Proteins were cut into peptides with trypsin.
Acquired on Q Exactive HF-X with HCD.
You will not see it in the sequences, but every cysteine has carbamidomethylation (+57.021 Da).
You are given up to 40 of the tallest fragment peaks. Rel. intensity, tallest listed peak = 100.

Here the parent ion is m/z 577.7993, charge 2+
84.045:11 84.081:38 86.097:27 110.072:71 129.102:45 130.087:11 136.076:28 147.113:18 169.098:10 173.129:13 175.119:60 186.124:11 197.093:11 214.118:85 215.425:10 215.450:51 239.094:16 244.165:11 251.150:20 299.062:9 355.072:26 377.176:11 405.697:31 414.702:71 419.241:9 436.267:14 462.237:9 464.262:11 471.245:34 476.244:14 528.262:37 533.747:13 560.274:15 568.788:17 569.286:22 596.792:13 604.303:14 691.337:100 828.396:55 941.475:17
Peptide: VNLHSQVSDR (confident, 99%)
Calculated mass: 1153.5840 Da
Error: +0.1 ppm
Explained intensity: 69%
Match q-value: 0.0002
Observed mass: 1153.584 Da
Matched peaks:
mz,ion
175.119,y1
377.176,y3
476.244,y4
604.303,y5
691.337,y6
828.396,y7
414.702,y7 2+
941.475,y8
471.245,y8 2+
528.262,y9 2+
214.118,b2
464.262,b4
405.697,y7-H2O 2+
462.237,y8-H2O 2+
197.093,b2-NH3
186.124,a2
436.267,a4
568.788,precursor-H2O 2+
569.286,precursor-NH3 2+
251.150,int. LH
84.045,Q-NH3 immonium
86.097,L/I immonium
110.072,H immonium